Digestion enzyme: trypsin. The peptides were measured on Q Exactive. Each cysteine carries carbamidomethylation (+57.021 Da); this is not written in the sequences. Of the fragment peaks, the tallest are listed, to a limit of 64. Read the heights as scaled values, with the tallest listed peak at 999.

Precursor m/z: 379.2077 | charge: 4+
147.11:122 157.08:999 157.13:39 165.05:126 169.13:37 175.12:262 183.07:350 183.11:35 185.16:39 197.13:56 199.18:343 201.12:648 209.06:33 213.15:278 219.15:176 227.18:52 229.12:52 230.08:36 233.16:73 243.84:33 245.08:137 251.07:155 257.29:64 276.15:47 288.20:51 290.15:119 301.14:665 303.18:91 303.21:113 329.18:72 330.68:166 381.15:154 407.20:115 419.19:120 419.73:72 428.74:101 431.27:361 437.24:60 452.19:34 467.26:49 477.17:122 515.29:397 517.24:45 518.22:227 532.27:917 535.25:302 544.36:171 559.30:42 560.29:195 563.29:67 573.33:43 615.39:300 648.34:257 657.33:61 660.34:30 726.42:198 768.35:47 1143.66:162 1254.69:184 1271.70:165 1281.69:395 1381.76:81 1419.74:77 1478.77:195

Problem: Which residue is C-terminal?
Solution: It is lysine (K).

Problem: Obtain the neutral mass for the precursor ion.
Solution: The m/z less the proton mass (1.00728), all multiplied by 4, is 1512.802 Da.

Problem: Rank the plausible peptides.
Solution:
1. NQERLEEALQRK (98%)

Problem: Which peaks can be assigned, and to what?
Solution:
y1	147.11
y2	303.21
y3	431.27
y7²⁺	437.24
y11³⁺	467.26
y4	544.36
y5	615.39
y6-H2O	726.42
y10-NH3	1254.69
y10	1271.70
y11-H2O	1381.76

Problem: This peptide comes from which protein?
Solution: Laminin subunit alpha-5 (LAMA5, O15230), residues 2405 to 2416.

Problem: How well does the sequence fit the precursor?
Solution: Calc. m/z 379.2075, error +0.6 ppm.

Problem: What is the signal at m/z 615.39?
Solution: The annotation at m/z 615.39 is y5, which stands for the last 5 residues (ALQRK), charge 1+.